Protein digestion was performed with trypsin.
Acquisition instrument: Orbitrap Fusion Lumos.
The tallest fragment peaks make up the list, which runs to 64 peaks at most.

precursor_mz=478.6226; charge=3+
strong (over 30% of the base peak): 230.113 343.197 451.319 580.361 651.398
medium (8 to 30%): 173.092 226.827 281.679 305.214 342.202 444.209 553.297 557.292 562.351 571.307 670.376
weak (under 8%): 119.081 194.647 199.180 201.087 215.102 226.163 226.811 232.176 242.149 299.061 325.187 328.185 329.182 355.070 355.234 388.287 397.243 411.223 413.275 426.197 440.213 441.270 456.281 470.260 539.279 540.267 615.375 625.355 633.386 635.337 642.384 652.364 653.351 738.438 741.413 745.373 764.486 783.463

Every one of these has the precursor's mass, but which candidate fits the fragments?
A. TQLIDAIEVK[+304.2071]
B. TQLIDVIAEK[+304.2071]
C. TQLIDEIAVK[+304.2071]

Option B, TQLIDVIAEK[+304.2071]. For the b and y ions, the match counts are 6 for A, 11 for B and 6 for C.

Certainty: 0.99
Interpreted peaks:
- y1+, 451.32
- y1++, 226.16
- y2+, 580.36
- y3+, 651.40
- y4+, 764.49
- b2+, 230.11
- b3+, 343.20
- b4+, 456.28
- b5+, 571.31
- b6+, 670.38
- b7+, 783.46
- y2-H2O+, 562.35
- y2-H2O++, 281.68
- y3-H2O+, 633.39
- b3-H2O+, 325.19
- b5-H2O+, 553.30
- b6-H2O+, 652.36
- b6-NH3+, 653.35
- a6+, 642.38
- int(AE-CO), 173.09
- int(AE), 201.09
- int(DV), 215.10
- int(QL), 242.15
- int(IDV), 328.19
- int(LID), 342.20
- int(QLI), 355.23
- int(LIDV), 441.27
- int(QLID), 470.26
- cleaved tag, 305.21